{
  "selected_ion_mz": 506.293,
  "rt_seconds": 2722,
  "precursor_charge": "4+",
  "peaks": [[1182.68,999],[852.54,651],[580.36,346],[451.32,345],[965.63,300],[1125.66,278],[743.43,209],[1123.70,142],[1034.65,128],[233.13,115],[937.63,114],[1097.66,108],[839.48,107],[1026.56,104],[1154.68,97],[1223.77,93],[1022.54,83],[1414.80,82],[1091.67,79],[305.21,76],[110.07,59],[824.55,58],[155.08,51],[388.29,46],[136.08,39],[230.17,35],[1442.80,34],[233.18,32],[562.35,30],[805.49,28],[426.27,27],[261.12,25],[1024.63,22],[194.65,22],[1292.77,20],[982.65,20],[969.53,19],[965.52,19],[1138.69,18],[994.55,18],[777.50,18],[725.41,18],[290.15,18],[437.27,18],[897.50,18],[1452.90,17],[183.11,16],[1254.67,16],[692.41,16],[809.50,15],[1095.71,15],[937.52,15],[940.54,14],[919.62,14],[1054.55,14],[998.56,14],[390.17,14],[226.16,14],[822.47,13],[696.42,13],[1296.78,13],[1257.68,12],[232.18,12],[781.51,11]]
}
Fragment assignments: 1182.68 -> b5; 852.54 -> b2; 580.36 -> y2; 451.32 -> y1; 965.63 -> b3; 1125.66 -> b4; 743.43 -> y3; 233.13 -> int PY-CO; 937.63 -> a3; 1097.66 -> a4; 1154.68 -> a5; 1414.80 -> a7; 305.21 -> whole tag; 824.55 -> a2; 155.08 -> int GP; 136.08 -> Imm-Y; 1442.80 -> b7; 562.35 -> y2-H2O; 261.12 -> int PY; 725.41 -> y3-H2O; 897.50 -> y5; 390.17 -> int PYE; 226.16 -> y1++; 822.47 -> y4-H2O
Ranked matches:
#1 [+304.2071]-DK[+304.2071]LC[+57.0215]GPYEK[+304.2071] (0.99)
Modifications: a TMTpro tag on the N-terminus, a TMTpro tag on K2, carbamidomethylation on C4 and a TMTpro tag on K9
Chemical formula: C72[13C]21H151N15[15N]6O25S
Theoretical neutral mass: 2021.1437 Da
Matched intensity: 74%
Backbone bonds with an ion: 7 of 8
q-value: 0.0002
Source protein: Heat shock protein 105 kDa (Hsph1, Q66HA8)
Neutral mass: 2021.143 Da
Order not shown by the fragments: D1-K2

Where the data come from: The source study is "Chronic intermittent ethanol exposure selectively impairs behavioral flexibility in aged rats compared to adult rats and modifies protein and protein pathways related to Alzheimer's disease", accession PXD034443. Sample organism: Rattus norvegicus. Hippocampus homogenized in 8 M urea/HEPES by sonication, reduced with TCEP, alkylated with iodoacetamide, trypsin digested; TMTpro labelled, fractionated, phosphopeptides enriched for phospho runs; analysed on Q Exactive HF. Conditions of this sample: material: hippocampus; time: aged (70 weeks old at start); tmt mix: ethanol gavage and water gavage rats; fraction: 7. For digestion, trypsin was used. The mass spectrometer was Q Exactive HF.